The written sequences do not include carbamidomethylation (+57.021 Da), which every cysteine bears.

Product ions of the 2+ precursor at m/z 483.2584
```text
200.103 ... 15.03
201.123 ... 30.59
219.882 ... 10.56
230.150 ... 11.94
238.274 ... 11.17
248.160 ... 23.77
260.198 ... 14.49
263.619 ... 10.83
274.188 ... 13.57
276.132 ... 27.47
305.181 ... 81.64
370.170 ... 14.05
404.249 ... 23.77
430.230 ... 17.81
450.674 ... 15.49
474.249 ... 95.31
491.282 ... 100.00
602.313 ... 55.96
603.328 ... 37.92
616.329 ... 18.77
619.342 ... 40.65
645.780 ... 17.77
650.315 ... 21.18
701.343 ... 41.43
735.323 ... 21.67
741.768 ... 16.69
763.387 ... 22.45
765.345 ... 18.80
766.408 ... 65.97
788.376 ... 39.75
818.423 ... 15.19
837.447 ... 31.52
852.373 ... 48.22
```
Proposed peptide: QAFQSVGTK (prob. 0.99)
Modified residues: none; Formula: C42H68N12O14; Mass error: +4.6 ppm; Explained intensity: 56%; Backbone bonds with an ion: 7 of 8; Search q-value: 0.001; Protein: Bifunctional glutamate/proline--tRNA ligase (EPRS1, P07814); Location: 158-166; Neutral mass: 964.502 Da
Assigned peaks: b2 at 200.10, y2-H2O at 230.15, y2 at 248.16, internal FQ at 276.13, y3 at 305.18, y4 at 404.25, precursor-H2O²⁺ at 474.25, y5 at 491.28, y6-NH3 at 602.31, y6 at 619.34, y7 at 766.41, y8 at 837.45

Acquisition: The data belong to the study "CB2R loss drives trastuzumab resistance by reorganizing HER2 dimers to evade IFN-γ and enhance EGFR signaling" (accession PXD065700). The biological source of the sample is Homo sapiens. The sample: strain: HEK293T; material: cells; genotype: HER2 and HA-CB2R overexpression. Protease: trypsin. Tandem mass spectra were obtained on Q Exactive by means of HCD fragmentation.